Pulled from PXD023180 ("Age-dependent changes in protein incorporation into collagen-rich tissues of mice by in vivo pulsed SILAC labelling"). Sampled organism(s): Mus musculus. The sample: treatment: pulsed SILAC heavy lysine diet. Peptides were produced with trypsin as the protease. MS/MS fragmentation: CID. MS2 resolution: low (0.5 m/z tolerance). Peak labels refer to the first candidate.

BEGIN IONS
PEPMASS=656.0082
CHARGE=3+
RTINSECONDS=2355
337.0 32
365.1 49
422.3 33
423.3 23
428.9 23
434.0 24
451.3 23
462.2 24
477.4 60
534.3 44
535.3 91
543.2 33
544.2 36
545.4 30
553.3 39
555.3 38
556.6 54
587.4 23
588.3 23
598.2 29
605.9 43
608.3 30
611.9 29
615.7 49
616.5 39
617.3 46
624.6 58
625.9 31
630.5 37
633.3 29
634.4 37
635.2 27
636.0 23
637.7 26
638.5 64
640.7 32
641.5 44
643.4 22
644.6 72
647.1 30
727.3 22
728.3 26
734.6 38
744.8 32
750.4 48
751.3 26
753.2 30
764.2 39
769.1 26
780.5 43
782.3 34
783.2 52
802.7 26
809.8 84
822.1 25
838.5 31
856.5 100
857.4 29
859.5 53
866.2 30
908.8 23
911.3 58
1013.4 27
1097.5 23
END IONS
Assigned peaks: no assignments
Best match: not identified